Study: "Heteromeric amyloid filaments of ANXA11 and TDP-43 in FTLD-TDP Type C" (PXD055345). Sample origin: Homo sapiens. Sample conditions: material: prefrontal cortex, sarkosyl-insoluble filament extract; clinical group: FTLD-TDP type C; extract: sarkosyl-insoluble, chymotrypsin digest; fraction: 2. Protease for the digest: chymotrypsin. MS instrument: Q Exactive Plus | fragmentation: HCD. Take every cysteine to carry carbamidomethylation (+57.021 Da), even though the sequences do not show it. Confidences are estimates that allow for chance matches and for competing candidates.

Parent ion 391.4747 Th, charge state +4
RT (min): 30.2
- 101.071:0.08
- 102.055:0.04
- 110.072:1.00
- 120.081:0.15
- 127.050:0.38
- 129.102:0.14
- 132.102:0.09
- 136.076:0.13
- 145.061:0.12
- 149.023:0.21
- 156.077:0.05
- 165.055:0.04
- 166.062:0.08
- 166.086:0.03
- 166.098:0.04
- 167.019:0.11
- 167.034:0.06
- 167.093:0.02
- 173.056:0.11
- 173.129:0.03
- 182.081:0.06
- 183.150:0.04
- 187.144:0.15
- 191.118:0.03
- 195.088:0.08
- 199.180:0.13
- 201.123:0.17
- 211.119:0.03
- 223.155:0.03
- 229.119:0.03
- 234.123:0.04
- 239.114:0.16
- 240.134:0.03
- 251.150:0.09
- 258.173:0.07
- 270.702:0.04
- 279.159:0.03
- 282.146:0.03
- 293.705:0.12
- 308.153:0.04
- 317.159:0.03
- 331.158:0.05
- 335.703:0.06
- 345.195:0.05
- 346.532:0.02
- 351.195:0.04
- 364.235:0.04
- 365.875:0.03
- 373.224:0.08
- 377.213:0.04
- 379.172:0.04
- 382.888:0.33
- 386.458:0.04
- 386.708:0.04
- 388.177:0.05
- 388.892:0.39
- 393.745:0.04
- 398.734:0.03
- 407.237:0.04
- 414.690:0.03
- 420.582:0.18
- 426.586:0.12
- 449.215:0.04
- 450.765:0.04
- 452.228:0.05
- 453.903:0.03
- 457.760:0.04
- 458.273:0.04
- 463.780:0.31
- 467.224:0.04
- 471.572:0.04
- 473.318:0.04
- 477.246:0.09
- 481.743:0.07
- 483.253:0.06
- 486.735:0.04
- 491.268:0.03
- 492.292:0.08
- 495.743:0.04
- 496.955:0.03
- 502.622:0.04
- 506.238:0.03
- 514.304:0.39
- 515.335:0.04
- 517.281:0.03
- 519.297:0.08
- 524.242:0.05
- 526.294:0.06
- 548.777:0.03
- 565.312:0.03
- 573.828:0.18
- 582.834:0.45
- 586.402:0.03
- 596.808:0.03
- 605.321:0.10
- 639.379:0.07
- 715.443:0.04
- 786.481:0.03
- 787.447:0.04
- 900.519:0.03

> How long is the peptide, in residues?
The peptide has 14 residues.

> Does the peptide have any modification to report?
No, nothing to report.

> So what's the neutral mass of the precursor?
Evaluating 4 × (m/z − 1.00728) gives 1561.870 Da.

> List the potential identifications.
1. GDIIHTPAKDRRAL	0.99

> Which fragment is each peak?
Imm-H = 110.072, y10^2 = 582.834, y9^2 = 514.304, y10^3 = 388.892, y8^2 = 463.780, y10-18^2 = 573.828, a2 = 145.061, y11^3 = 426.586, b2 = 173.056, y1 = 132.102, y11^2 = 639.379, y4^2 = 258.173, y13^3 = 502.622, internal-IIH = 364.235

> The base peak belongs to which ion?
The peak at m/z 110.072 comes from Imm-H, that is, the immonium ion of histidine.

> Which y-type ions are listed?
y1, y4, y8, y9, y10, y11 and y13.